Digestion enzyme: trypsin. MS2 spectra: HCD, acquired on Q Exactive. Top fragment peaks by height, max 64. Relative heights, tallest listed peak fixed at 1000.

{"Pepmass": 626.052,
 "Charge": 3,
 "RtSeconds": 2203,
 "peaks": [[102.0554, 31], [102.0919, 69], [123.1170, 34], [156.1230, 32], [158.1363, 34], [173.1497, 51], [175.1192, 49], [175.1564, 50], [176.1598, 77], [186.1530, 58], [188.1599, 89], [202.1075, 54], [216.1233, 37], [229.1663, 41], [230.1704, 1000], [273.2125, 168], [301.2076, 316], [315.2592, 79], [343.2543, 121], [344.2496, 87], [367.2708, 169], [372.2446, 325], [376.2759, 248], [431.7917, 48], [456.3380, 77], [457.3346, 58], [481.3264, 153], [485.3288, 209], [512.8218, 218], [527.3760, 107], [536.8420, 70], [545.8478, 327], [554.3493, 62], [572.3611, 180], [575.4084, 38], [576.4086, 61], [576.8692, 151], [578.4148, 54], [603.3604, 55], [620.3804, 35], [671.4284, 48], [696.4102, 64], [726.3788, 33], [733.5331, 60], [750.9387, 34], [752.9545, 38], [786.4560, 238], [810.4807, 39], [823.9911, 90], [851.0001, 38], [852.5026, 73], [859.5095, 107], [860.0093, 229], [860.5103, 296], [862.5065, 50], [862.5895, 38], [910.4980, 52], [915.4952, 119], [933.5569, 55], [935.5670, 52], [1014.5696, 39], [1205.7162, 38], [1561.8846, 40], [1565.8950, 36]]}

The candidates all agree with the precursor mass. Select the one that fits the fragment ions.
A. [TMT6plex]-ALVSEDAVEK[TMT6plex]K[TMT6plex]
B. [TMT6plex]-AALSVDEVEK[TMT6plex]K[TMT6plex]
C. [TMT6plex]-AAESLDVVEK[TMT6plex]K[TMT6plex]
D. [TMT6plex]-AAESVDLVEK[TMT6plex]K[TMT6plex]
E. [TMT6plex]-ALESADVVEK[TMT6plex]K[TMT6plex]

B: [TMT6plex]-AALSVDEVEK[TMT6plex]K[TMT6plex]. The counts of b and y ions that match are 10 for A, 19 for B, 12 for C, 12 for D and 10 for E.

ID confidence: 0.99
Fragment assignments: imm(E) (102.0554), whole tag (230.1704), a1 (273.2125), b1 (301.2076), a2 (344.2496), y2++ (367.2708), b2 (372.2446), y1 (376.2759), y3++ (431.7917), a3 (457.3346), y4++ (481.3264), b3 (485.3288), y5-H2O++ (536.8420), y5++ (545.8478), b4-H2O (554.3493), b4 (572.3611), y6++ (603.3604), precursor-NH3+++ (620.3804), b5 (671.4284), y8++ (696.4102), y2 (733.5331), b10++ (750.9387), y9++ (752.9545), b6 (786.4560), b7 (915.4952), b8 (1014.5696), y6 (1205.7162)